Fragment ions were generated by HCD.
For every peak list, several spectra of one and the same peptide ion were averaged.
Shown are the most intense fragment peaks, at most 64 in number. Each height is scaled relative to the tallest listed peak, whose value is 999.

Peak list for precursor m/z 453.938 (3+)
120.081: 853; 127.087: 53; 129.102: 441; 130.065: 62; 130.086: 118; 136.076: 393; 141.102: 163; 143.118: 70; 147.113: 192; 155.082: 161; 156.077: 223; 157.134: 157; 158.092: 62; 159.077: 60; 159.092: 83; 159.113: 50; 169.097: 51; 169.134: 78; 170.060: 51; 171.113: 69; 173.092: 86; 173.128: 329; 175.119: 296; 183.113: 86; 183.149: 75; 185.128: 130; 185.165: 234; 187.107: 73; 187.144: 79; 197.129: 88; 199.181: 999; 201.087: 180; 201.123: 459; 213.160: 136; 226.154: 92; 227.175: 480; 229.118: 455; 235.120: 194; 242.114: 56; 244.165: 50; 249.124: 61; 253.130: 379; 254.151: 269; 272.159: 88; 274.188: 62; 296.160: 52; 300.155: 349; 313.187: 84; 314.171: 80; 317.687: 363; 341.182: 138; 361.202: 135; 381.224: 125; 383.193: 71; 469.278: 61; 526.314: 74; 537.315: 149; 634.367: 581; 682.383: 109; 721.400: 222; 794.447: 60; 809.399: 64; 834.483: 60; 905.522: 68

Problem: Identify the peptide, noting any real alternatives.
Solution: ILVEALSPGVKPH
Confidence: 99%

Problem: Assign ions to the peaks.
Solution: 156.077 = y1, 199.181 = a2, 227.175 = b2, 235.120 = y2-H2O, 242.114 = int(SPG), 253.130 = y2, 254.151 = int(PGV), 272.159 = int(ALS), 296.160 = int(EAL-H2O), 300.155 = int(VEA), 314.171 = int(EAL), 317.687 = y6++, 341.182 = int(SPGV), 361.202 = y7++, 381.224 = y3, 537.315 = y5, 634.367 = y6, 721.400 = y7, 834.483 = y8, 905.522 = y9

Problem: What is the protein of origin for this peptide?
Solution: 2-oxo-tetronate isomerase (otnI, Q46891), residues 140 to 152.